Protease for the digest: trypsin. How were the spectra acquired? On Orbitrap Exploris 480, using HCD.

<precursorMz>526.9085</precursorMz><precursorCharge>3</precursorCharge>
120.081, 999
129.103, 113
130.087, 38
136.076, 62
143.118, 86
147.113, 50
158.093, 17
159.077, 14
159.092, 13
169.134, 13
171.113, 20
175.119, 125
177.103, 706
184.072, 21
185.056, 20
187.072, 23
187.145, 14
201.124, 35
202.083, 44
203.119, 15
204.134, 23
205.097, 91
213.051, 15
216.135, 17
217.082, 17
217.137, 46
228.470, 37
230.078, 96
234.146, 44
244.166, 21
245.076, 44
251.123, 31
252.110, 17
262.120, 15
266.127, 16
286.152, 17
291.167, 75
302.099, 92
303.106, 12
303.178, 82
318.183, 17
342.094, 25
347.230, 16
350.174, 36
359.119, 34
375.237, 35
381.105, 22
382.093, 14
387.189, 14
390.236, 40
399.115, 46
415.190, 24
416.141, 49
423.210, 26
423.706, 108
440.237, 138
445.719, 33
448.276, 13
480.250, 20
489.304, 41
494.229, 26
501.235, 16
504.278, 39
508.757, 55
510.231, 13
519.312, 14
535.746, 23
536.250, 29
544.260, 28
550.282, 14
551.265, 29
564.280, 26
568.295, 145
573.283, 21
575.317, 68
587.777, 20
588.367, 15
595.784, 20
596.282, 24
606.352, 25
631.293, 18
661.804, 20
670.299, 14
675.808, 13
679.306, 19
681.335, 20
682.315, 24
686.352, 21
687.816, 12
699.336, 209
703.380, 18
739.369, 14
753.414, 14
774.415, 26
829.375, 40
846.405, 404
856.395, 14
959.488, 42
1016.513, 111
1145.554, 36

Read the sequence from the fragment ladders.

With a charge of 3+, the precursor at m/z 526.9085 amounts to 1577.704 Da as a neutral molecule.

From the C-terminus, the y series, with water plus one proton (19.018) as its origin:
y1 175.119: +156.101 = R
y2 303.178: +128.059 = Q
y3 440.237: +137.059 = H
y4 568.295: +128.058 = Q
y5 699.336: +131.041 = M
y6 846.405: +147.069 = F
y7 959.488: +113.083 = L/I
y8 1016.513: +57.025 = G
y9 1145.554: +129.041 = E
MH+ minus the last y ion: 433.16 = residues left unassigned

Combined: <433.16>EGLFMQHQR. These steps give only the mass of each gap. Mass does not tell L from I, so L stands for either.

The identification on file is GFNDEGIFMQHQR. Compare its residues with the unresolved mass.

433.16: GFND, 433.160 by calculation
Whole peptide: calculated 1577.705 Da, measured 1577.704.

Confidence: 99%
Peaks accounted for:
- 120.081: F immonium
- 143.118: GI-CO internal
- 158.093: y1-NH3
- 159.077: EG-CO internal
- 171.113: GI internal
- 175.119: y1
- 177.103: a2
- 187.072: EG internal
- 202.083: ND-CO internal
- 205.097: b2
- 217.082: DE-CO internal
- 230.078: ND internal
- 245.076: DE internal
- 262.120: FN internal
- 266.127: QH internal
- 286.152: y2-NH3
- 302.099: DEG internal
- 303.178: y2
- 318.183: GIF internal
- 350.174: y5²⁺
- 359.119: NDE internal
- 415.190: y6-NH3²⁺
- 416.141: NDEG internal
- 423.210: y3-NH3
- 423.706: y6²⁺
- 440.237: y3
- 480.250: y7²⁺
- 508.757: y8²⁺
- 550.282: y4-H2O
- 551.265: y4-NH3
- 564.280: y9-H2O²⁺
- 568.295: y4
- 573.283: y9²⁺
- 679.306: y11-NH3²⁺
- 682.315: y5-NH3
- 687.816: y11²⁺
- 699.336: y5
- 829.375: y6-NH3
- 846.405: y6
- 959.488: y7
- 1016.513: y8
- 1145.554: y9